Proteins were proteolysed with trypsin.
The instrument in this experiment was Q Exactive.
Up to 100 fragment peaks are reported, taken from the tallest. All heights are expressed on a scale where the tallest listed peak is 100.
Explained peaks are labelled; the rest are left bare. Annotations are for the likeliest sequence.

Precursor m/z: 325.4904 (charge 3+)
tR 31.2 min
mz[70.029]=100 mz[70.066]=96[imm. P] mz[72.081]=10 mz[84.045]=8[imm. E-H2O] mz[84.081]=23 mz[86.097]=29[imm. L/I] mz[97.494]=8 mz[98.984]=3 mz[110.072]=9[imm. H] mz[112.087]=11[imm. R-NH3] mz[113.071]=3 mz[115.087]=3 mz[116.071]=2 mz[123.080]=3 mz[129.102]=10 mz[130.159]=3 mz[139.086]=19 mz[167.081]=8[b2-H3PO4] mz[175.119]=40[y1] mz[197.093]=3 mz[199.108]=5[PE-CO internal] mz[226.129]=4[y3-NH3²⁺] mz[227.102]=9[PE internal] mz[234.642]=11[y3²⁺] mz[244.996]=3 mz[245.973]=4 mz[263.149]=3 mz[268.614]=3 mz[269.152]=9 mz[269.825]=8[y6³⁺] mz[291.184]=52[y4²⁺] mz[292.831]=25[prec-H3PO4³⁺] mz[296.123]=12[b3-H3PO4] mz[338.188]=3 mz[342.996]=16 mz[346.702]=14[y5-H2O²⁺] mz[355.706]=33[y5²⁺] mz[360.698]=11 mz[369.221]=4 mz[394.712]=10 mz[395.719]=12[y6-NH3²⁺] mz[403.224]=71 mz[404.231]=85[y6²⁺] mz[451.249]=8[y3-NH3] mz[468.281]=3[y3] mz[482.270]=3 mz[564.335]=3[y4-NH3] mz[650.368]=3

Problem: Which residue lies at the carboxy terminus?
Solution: Arginine, symbol R.

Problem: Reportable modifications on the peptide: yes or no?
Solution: Yes, the peptide carries phosphorylation on S1.

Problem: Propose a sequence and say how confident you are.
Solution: S(ph)PEIHRR 0.99